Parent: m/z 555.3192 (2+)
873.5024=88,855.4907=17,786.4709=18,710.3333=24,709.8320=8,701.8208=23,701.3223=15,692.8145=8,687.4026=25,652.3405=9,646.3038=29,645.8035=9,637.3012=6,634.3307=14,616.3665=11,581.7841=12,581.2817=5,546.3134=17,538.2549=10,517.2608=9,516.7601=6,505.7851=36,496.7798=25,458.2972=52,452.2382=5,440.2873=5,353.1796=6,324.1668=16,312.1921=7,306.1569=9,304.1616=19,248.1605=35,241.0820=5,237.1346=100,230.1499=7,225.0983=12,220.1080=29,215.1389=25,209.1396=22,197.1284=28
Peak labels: {"int(IT-H2O)": 197.1284, "a2": 209.1396, "int(IT)": 215.1389, "int(HS)": 225.0983, "y2-H2O": 230.1499, "b2": 237.1346, "y2": 248.1605, "b3-H2O": 306.1569, "int(TPI)": 312.1921, "b3": 324.1668, "y4-H2O": 440.2873, "y4": 458.2972, "y10-H2O++": 496.7798, "y10++": 505.7851, "precursor-H2O++": 546.3134, "y6": 616.3665, "b7-H2O": 634.3307, "b7": 652.3405, "y7": 687.4026, "y8": 786.4709, "y9-H2O": 855.4907, "y9": 873.5024}
Best candidate: VHSVAGTPITK
P(correct): 99%
Chemical formula: C49H84N14O15
Calculated mass: 1108.6241 Da
Mass error: -0.2 ppm
Share of listed intensity explained: 72%
Bond coverage: 7 of 10
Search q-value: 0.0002
Source protein: 3-isopropylmalate dehydratase, large subunit, putative (CT0614, Q8KER8)
Location: 289-299
Measured neutral mass: 1108.624 Da

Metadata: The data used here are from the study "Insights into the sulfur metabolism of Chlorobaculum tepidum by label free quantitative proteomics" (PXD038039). Sampled organism(s): Chlorobaculum tepidum TLS. Experimental condition: material: whole cell lysate; time: 40 hours post incubation. Peptides were produced with trypsin as the protease. The peptide ions were fragmented by HCD.